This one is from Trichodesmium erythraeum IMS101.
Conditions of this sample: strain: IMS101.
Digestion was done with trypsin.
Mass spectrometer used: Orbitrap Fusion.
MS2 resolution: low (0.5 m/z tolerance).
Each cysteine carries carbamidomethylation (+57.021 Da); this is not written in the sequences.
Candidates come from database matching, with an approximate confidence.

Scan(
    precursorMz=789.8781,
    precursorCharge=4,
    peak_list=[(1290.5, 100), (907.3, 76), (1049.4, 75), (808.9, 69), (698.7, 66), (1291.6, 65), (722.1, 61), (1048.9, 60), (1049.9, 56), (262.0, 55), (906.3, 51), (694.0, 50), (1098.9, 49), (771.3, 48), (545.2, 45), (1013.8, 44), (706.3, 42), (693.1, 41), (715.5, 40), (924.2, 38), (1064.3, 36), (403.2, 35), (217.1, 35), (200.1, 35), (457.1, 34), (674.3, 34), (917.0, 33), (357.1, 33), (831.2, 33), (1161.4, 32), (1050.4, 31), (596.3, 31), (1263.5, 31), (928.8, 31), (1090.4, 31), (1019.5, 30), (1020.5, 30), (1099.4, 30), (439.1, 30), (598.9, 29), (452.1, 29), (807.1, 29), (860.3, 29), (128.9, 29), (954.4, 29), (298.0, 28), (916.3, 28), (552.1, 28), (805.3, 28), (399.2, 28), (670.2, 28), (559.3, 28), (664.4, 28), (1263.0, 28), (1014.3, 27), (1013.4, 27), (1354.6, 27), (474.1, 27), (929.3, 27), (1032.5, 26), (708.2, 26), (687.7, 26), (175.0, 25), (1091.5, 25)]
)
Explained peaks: 175.0 is y1 +R, 545.2 is y4 +QLE, 1064.3 is y8, 1290.5 is y10 +PE, 860.3 is y13 2+ +CMH, 928.8 is y14 2+ +H, 1013.8 is y16 2+ +GI, 1049.4 is y17 2+ +A, 1098.9 is y18 2+ +V, 808.9 is y20 3+ +DL, 1263.5 is y21 2+ +T, 262.0 is b2 +FN, 399.2 is y3-H2O, 357.1 is b3-H2O, 1032.5 is a9, 1291.6 is y10 iso1
Leading candidate: FNIQETDLVAGIHCMHPEYIQDQLER
Match confidence: fairly high
Modifications: only the fixed ones
Molecular formula: C137H210N38O44S2
Calculated monoisotopic mass: 3155.4805 Da
Backbone bonds with an ion: 12 of 25
Protein's organism: Trichodesmium erythraeum
Measured neutral mass: 3155.483 Da
Residues the ladder does not order: F1-N2, I3-E5, D7-L8, G11-I12, C14-H16, P17-E18, Y19-D22, Q23-E25